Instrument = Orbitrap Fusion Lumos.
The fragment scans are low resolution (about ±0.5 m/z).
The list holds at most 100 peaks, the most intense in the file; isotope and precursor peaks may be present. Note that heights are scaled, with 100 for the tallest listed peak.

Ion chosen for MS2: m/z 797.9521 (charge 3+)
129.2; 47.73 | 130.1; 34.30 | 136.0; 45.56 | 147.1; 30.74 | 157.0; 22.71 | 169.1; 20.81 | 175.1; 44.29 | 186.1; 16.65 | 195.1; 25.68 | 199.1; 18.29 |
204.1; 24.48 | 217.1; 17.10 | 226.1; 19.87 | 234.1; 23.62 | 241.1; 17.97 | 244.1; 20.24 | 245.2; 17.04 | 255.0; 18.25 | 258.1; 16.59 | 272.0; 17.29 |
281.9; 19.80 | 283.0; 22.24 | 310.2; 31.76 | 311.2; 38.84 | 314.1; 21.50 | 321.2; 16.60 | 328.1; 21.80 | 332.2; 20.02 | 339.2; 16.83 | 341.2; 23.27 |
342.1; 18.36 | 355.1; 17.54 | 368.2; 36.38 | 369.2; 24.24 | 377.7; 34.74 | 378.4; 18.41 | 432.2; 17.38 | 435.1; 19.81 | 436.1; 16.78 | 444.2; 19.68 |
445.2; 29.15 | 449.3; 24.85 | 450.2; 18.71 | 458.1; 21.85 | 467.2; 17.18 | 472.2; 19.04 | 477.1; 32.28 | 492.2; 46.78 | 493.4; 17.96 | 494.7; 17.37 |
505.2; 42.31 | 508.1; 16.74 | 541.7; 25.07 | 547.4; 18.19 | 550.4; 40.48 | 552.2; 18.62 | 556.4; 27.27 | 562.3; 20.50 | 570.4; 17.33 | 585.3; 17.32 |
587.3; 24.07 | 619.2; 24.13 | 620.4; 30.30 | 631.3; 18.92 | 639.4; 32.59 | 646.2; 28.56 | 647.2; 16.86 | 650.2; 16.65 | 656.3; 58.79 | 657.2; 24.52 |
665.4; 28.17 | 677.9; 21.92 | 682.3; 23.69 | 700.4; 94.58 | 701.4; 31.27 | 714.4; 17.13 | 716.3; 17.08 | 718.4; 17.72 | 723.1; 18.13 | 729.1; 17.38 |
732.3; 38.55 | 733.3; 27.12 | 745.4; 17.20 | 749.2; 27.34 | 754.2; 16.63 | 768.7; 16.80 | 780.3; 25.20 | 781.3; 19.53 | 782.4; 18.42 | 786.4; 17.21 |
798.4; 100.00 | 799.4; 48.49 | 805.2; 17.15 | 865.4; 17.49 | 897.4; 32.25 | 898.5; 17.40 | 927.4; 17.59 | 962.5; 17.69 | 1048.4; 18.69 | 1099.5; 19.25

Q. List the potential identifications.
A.
* (+42.01)-MHGHGGYDSDFS(+79.97)DDEQGGGSSK 0.95
* (+42.01)-MHGHGGYDS(+79.97)DFSDDEQGGGSSK 0.05

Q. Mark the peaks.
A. 129.2 y(1)-H2O, 492.2 y(6), 136.0 imm. Y, 505.2 b(4), 550.4 b(10)++, 311.2 b(2), 368.2 b(3), 897.4 b(8), 310.2 b(6)++, 147.1 y(1), 620.4 y(7), 449.3 b(8)++, 619.2 b(6), 234.1 y(2), 562.3 b(5), 435.1 y(5), 1099.5 b(10), 1048.4 y(11)-H3PO4, 898.5 b(8) 13C, 217.1 y(2)-NH3, 321.2 y(3)

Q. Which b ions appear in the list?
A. b2, b3, b4, b5, b6, b8 and b10.

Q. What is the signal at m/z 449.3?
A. The ion observed at m/z 449.3 is b(8)++. It represents the first 8 residues (MHGHGGYD), charge 2+.

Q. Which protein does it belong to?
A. Protein FRA10AC1 homolog (Fra10ac1, Q8BP78), residues 1 to 22.

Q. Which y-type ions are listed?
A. y1, y2, y3, y5, y6 and y7.